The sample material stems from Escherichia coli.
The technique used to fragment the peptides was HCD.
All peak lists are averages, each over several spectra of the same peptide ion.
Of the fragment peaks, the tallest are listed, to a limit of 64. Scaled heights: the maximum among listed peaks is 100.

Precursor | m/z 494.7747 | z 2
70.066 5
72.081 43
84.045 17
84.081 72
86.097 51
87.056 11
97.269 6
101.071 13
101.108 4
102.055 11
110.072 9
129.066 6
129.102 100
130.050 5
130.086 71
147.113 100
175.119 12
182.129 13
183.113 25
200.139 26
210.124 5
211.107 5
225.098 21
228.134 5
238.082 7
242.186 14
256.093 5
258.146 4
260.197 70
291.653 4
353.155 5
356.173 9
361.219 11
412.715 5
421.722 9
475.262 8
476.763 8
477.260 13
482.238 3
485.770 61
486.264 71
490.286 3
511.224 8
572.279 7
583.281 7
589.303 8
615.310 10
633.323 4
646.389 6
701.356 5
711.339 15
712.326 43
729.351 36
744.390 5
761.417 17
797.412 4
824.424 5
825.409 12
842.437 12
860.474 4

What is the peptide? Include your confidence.
QVDRTELK
Est. probability: 0.99

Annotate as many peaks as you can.
y1-H2O = 129.10, y1 = 147.11, immonium K-NH3 = 84.08, y1-NH3 = 130.09, precursor-NH3++ = 486.26, y2 = 260.20, precursor-H2O++ = 485.77, immonium L/I = 86.10, immonium V = 72.08, b6-NH3 = 712.33, b6 = 729.35, a2 = 200.14, y6 = 761.42, immonium E-H2O = 84.05, b6-H2O = 711.34, y2-H2O = 242.19, a1 = 101.07, b7 = 842.44, b7-NH3 = 825.41, immonium E = 102.06, b6-H2O++ = 356.17, b7++ = 421.72, b5-NH3 = 583.28, y5 = 646.39, b2-H2O = 210.12, a6 = 701.36, b2 = 228.13, b7-H2O = 824.42, b7-H2O++ = 412.72, b2-NH3 = 211.11, y6-NH3 = 744.39, immonium K = 101.11, b5-H2O++ = 291.65, y4 = 490.29, b4-NH3 = 482.24